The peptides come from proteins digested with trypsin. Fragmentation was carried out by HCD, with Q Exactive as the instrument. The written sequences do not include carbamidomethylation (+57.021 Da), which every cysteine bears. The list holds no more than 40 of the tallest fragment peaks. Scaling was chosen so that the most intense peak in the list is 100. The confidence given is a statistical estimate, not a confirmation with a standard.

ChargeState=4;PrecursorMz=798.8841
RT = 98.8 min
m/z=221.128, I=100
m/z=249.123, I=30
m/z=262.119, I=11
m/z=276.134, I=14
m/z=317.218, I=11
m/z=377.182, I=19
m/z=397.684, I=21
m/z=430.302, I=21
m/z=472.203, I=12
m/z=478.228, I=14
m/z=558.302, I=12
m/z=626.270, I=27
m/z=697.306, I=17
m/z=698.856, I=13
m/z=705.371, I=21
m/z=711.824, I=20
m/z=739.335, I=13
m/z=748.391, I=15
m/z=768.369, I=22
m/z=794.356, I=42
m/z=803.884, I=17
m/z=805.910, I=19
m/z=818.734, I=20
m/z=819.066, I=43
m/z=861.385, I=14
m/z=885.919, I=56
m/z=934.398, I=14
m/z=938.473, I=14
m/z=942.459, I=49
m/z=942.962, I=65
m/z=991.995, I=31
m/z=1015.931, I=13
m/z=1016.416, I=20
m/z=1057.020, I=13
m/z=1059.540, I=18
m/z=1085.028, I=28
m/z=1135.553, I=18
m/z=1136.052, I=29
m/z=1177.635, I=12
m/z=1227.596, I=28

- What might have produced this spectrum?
  TFQTFNPSTGEVICDVAEGDKHDVDIAVK
Estimated confidence: 0.99

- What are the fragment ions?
  221.13 = a2, 249.12 = b2, 262.12 = internal-FN, 276.13 = internal-FQ, 317.22 = y3, 377.18 = b3, 430.30 = y4, 472.20 = internal-PSTGE, 478.23 = b4, 698.86 = y13++, 739.34 = b6, 748.39 = y14++, 805.91 = y15++, 818.73 = y23+++, 819.07 = y23+++ isotope, 885.92 = y16++, 942.46 = y17++, 942.96 = y17++ isotope, 992.00 = y18++, 1085.03 = y20++, 1135.55 = y21++, 1136.05 = y21++ isotope, 1227.60 = y23++

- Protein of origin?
  Aldehyde dehydrogenase domain-containing protein (NEMVEDRAFT_v1g179476, A7RLS5), residues 59 to 87.

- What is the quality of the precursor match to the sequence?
  We calculate m/z 798.8843, so the error is -0.3 ppm.

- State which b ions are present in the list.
  b2, b3, b4 and b6.

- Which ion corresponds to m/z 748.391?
  The ion at m/z 748.391 is y14++, corresponding to the last 14 residues (VAEGDKHDVDIAVK), charge 2+.